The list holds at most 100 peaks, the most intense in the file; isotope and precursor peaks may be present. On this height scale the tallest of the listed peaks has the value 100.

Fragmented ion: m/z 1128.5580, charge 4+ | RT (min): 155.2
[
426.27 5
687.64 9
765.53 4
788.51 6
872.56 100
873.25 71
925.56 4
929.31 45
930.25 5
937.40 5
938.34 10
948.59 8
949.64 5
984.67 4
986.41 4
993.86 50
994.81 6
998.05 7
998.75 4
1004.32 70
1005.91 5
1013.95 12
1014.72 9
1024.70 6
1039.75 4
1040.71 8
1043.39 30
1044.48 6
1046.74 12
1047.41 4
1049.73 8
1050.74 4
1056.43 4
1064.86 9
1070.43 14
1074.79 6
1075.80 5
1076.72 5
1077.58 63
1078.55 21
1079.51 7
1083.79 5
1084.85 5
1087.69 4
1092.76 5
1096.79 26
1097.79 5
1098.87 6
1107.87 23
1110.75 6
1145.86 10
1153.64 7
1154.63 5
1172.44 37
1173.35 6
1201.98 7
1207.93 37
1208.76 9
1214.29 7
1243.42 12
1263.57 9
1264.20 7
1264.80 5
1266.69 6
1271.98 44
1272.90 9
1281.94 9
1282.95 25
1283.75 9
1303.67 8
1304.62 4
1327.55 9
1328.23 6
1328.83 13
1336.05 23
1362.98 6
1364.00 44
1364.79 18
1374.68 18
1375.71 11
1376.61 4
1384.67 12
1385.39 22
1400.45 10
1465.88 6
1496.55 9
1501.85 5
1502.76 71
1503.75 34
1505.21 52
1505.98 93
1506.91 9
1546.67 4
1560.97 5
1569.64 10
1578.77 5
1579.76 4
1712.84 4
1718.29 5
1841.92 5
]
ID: (tmt)-EAQETC(cam)EPEAQPLEQGAAEEVELPGTEERPVLSSQSK(tmt) (99%)
Taxon: Mus musculus; Precursor neutral mass: 4510.203 Da; Residues whose order the peaks leave open: E1-T5, P8-E9, P12-L13, P24-R29, P30-L32, S33-K37
Ion assignments: [(765.53, "y5"), (788.51, "b5"), (872.56, "y14²⁺"), (929.31, "y15²⁺"), (948.59, "b6"), (949.64, "b6 isotope"), (993.86, "y16²⁺"), (1004.32, "y26³⁺"), (1043.39, "y17²⁺"), (1046.74, "y27³⁺"), (1070.43, "y28³⁺"), (1074.79, "y8"), (1075.80, "y8 isotope"), (1077.58, "b7"), (1078.55, "b7 isotope"), (1107.87, "y18²⁺"), (1145.86, "y30³⁺"), (1172.44, "y19²⁺"), (1207.93, "y20²⁺"), (1214.29, "b20²⁺"), (1243.42, "y21²⁺"), (1263.57, "b21²⁺"), (1271.98, "y22²⁺"), (1303.67, "b9"), (1304.62, "b9 isotope"), (1328.23, "b22²⁺"), (1336.05, "y23²⁺"), (1374.68, "b10"), (1375.71, "b10 isotope"), (1384.67, "b23²⁺"), (1400.45, "y24²⁺"), (1496.55, "y26-H2O²⁺"), (1502.76, "b11"), (1503.75, "b11 isotope"), (1505.21, "y26²⁺"), (1569.64, "y27²⁺"), (1712.84, "b13"), (1841.92, "b14")]

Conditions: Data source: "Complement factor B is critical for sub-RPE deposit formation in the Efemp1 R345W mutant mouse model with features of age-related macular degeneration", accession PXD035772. This one is from Mus musculus. Digestion: trypsin. How were the spectra acquired? On Orbitrap Fusion Lumos, using CID. MS2 resolution: low (0.5 m/z tolerance).